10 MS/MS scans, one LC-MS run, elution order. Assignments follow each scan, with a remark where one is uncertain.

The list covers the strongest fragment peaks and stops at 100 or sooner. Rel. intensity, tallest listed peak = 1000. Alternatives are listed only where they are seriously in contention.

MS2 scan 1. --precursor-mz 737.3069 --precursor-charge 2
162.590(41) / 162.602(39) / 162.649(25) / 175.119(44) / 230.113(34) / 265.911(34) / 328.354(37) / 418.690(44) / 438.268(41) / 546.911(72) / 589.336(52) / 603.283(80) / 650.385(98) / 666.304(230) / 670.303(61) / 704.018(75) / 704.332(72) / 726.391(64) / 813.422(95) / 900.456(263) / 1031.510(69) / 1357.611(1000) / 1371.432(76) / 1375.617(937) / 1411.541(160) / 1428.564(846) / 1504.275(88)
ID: S[Phospho]TSSMSSHTELAR
How sure: likely, 70%
Alternative assignments: ST[Phospho]SSMSSHTELAR, long shot, 20%
The site of the modification is ambiguous.
Annotation (first sequence): 900.46 = y_8; 813.42 = y_7; 603.28 = y_11^2+; 726.39 = y_6; 589.34 = y_5; 175.12 = y_1

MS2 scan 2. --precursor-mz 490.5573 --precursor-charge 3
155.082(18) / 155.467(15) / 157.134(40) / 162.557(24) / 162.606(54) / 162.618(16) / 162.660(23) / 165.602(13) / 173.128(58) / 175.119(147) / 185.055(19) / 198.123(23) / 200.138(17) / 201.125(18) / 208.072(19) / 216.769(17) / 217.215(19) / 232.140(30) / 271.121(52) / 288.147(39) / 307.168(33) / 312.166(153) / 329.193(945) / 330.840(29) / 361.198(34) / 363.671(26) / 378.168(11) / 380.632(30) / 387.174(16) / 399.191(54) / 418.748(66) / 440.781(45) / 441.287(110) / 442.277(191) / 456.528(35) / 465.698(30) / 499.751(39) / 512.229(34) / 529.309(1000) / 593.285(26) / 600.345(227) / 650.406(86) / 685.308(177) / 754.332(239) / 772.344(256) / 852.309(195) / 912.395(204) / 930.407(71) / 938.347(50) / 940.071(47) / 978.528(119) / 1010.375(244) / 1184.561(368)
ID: MRVNS[Phospho]DSASLPGR
How sure: near certain, 98%
Annotation: 529.31 = y_5; 329.19 = y_3; 772.34 = b_7-H3PO4; 1010.38 = b_9-H2O; 600.35 = y_6; 852.31 = b_7-H2O; 442.28 = y_4; 685.31 = b_6-H3PO4; 312.17 = y_3-NH3; 175.12 = y_1; 930.41 = b_9-H3PO4; 173.13 = int. SL-CO; 271.12 = b_2-NH3; 288.15 = b_2; 232.14 = y_2; 201.13 = int. SL; 155.08 = int. PG

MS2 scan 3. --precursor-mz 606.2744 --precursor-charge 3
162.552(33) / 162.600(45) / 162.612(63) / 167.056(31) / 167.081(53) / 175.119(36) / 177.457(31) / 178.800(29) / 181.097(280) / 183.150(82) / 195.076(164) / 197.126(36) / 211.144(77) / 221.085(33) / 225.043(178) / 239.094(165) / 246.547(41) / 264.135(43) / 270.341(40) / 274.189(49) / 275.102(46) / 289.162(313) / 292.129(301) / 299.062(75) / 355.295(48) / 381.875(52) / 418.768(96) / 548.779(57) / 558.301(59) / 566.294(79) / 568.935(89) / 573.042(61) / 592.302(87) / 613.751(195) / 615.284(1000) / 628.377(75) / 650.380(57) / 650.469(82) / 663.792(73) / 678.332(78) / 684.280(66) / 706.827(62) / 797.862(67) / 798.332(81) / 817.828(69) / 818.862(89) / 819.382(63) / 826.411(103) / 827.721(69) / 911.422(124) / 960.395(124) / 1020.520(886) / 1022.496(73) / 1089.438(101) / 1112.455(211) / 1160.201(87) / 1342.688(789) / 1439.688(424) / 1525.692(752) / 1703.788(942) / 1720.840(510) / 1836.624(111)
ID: YQLSVHETEDPNDNR
How sure: near certain, 99%
Annotation: 615.28 = y_5; 1525.69 = y_13; 289.16 = y_2; 292.13 = b_2; 613.75 = y_10^2+; 960.40 = y_8; 1089.44 = y_9; 818.86 = y_14-NH3^2+; 275.10 = b_2-NH3; 264.14 = a_2; 175.12 = y_1

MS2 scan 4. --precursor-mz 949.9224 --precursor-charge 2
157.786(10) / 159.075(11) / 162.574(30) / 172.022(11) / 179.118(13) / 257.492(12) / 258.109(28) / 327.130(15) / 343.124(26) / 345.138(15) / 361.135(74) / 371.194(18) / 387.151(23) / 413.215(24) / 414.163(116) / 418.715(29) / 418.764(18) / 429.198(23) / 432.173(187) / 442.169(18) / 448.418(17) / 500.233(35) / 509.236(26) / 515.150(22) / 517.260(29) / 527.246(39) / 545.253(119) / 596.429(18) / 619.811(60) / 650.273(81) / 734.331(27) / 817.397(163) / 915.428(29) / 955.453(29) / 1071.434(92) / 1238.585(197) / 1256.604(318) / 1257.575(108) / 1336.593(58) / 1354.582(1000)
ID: SSDAALPSVSS[Phospho]PSSQAAEK
How sure: likely, 80%
Alternative assignments: SSDAALPSVS[Phospho]SPSSQAAEK, long shot, 5%
The site of the modification is ambiguous.
Annotation (first sequence): 1354.58 = y_13; 1256.60 = y_13-H3PO4; 432.17 = b_5; 817.40 = y_8; 545.25 = b_6; 414.16 = b_5-H2O; 1071.43 = y_10; 361.14 = b_4; 1336.59 = y_13-H2O; 527.25 = b_6-H2O; 915.43 = b_10; 517.26 = a_6; 258.11 = int. DAA; 734.33 = y_14^2+; 343.12 = b_4-H2O; 345.14 = int. SDAA

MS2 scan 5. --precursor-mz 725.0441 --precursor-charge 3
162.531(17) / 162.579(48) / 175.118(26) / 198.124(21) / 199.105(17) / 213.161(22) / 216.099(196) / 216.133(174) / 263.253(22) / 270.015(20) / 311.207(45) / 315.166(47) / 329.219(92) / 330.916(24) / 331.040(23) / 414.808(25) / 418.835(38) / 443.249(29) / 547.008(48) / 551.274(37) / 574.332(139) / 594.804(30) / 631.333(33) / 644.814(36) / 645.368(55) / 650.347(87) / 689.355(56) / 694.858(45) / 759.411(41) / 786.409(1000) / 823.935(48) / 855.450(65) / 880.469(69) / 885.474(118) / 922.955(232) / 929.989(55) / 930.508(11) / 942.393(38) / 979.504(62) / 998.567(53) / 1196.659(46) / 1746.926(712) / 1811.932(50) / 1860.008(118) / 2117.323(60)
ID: SKIPRPMS[Phospho]PTLVPDQLSAR
How sure: very likely, 95%
Annotation: 786.41 = y_7; 1746.93 = y_16-H3PO4; 922.96 = y_16^2+; 216.13 = b_2; 574.33 = y_5; 885.47 = y_8; 1860.01 = y_17-H3PO4; 329.22 = b_3; 979.50 = y_17^2+; 689.36 = y_6; 645.37 = b_12-H3PO4^2+; 998.57 = y_9; 1196.66 = y_11; 311.21 = b_3-H2O; 443.25 = y_8^2+; 175.12 = y_1; 213.16 = int. LV; 198.12 = b_2-H2O; 199.11 = b_2-NH3; 930.51 = y_17-H3PO4^2+

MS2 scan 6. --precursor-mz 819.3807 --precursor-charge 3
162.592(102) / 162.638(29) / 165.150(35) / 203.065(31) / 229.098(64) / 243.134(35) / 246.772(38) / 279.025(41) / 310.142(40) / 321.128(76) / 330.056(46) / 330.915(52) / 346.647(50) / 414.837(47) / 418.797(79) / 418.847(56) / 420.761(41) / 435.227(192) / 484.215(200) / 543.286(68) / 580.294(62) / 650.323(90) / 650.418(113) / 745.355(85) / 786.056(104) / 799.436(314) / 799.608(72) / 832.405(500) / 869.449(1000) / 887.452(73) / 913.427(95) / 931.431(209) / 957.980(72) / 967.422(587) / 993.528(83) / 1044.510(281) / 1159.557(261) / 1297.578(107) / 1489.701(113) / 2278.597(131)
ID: WERGDSISIMSNLPQTGS[Phospho]LER
How sure: toss-up, 55%
Alternative assignments: WERGDSISIMSNLPQT[Phospho]GSLER, long shot, 5%
The site of the modification is ambiguous.
Annotation (first sequence): 869.45 = y_8-H3PO4; 967.42 = y_8; 1044.51 = b_9; 931.43 = b_8; 484.22 = y_8^2+; 435.23 = y_8-H3PO4^2+; 1489.70 = b_13; 745.36 = b_13^2+; 543.29 = y_5-H3PO4; 243.13 = int. LE; 203.07 = int. DS

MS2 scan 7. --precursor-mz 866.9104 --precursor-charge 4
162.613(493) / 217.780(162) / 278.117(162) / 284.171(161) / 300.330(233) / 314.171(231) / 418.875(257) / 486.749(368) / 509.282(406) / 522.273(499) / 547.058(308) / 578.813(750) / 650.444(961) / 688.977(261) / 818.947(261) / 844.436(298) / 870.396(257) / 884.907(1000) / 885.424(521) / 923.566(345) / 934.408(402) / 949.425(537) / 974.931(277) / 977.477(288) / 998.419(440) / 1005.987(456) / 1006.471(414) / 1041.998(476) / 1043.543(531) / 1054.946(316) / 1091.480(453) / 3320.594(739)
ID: QTLQSATIEAIEAIETDEDGEAIRGFS[Phospho]PQHK
How sure: toss-up, 40%
Alternative assignments: QTLQSATIEAIEAIET[Phospho]DEDGEAIRGFSPQHK, long shot, 20%
The site of the modification is ambiguous.
Annotation (first sequence): 884.91 = y_16-H3PO4^2+; 949.43 = y_17-H3PO4^2+; 1043.54 = b_10; 1005.99 = y_18-H3PO4^2+; 998.42 = y_17^2+; 509.28 = y_4; 314.17 = int. IEA; 284.17 = y_2

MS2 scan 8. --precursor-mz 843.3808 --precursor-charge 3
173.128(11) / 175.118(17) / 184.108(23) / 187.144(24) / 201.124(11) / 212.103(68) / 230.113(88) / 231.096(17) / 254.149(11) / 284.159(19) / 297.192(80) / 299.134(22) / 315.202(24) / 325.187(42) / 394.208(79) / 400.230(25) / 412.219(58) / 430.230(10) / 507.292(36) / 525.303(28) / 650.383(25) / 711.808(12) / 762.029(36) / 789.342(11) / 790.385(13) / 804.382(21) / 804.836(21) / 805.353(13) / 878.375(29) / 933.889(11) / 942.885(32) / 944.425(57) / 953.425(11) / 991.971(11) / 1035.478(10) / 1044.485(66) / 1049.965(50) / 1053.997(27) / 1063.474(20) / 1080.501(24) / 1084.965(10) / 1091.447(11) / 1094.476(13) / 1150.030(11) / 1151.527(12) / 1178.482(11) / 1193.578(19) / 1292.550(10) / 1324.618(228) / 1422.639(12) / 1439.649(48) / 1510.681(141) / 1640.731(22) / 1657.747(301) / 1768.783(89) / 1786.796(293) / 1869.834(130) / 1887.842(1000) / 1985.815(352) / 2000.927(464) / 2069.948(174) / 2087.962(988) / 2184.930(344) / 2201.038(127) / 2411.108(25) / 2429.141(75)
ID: AGTLSITEFADMLSGNMSGFRS[Phospho]R
How sure: toss-up, 55%
Alternative assignments: AGTLSITEFADMLSGNMS[Phospho]GFRSR, toss-up, 45%
The site of the modification is ambiguous.
Annotation (first sequence): 1887.84 = y_17-H3PO4; 2087.96 = y_19-H3PO4; 2000.93 = y_18-H3PO4; 1985.82 = y_17; 1657.75 = y_15-H3PO4; 1786.80 = y_16-H3PO4; 1324.62 = y_12-H3PO4; 1510.68 = y_14-H3PO4; 2201.04 = y_20-H3PO4; 230.11 = b_3; 212.10 = b_3-H2O; 1044.49 = y_19-H3PO4^2+; 412.22 = b_5-H2O; 944.43 = y_17-H3PO4^2+; 1049.97 = y_18^2+; 1439.65 = y_13-H3PO4; 325.19 = b_4-H2O; 942.89 = y_16^2+; 878.38 = y_15^2+; 525.30 = b_6-H2O; 1080.50 = y_10-H3PO4; 804.84 = y_14^2+; 1193.58 = y_11-H3PO4; 231.10 = int. TE; 175.12 = y_1; 711.81 = y_12^2+; 789.34 = y_6; 933.89 = y_16-H2O^2+; 1091.45 = y_9; 201.12 = int. LS; 1178.48 = y_10; 173.13 = int. LS-CO; 1150.03 = y_20^2+; 1084.97 = y_19-NH3^2+; 430.23 = b_5

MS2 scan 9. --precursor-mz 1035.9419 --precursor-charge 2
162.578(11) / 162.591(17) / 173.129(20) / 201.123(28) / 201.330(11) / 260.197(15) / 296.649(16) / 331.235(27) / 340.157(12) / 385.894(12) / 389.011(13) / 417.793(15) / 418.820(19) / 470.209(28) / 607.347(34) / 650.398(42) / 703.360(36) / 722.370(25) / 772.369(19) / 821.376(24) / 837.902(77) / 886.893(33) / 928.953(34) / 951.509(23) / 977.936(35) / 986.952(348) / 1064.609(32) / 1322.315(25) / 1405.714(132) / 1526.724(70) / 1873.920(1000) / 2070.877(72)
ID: SLMS[Phospho]S[Phospho]PEDLTKDFEALK
How sure: near certain, 99%
Annotation: 986.95 = p-H3PO4^2+; 1405.71 = y_12; 2070.88 = p; 703.36 = y_12^2+; 607.35 = y_5; 886.89 = y_15-H3PO4^2+; 1064.61 = y_9; 201.12 = b_2; 331.24 = y_3; 722.37 = y_6; 821.38 = y_14-H3PO4^2+; 951.51 = y_8; 173.13 = a_2; 260.20 = y_2

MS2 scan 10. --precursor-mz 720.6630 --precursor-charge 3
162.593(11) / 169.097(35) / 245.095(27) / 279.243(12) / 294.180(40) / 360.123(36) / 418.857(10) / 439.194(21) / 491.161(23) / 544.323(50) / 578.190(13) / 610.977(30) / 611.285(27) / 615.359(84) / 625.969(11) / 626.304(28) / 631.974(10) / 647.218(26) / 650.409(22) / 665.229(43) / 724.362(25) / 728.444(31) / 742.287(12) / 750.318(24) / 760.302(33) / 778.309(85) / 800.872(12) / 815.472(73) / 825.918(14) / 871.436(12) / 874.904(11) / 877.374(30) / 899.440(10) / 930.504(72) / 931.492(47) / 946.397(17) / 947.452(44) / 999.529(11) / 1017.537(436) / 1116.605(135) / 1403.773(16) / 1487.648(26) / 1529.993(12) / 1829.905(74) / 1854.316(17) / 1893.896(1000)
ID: S[Phospho]VPMDMSSLVSDSLSHLFK
How sure: toss-up, 55%
Annotation: 1893.90 = y_17; 544.32 = y_4; 947.45 = y_17^2+; 294.18 = y_2; 169.10 = b_2-H3PO4; 877.37 = b_16^2+; 631.97 = y_17^3+

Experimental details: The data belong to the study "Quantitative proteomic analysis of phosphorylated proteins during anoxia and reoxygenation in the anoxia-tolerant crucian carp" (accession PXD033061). The sample was obtained from Carassius carassius. The study asks how protein phosphorylation in the brain and liver of the anoxia-tolerant crucian carp changes during anoxia and reoxygenation. Fish were kept 5 days in normoxia, 5 days in anoxia, or 5 days in anoxia followed by 1 day of reoxygenation, and phosphopeptides were quantified label-free. This deposit holds only brain runs. Recorded for this sample: material: brain; extract: phosphopeptides (TiO2 enrichment). The proteins underwent trypsin digestion. Measurements were performed with Q Exactive as the instrument.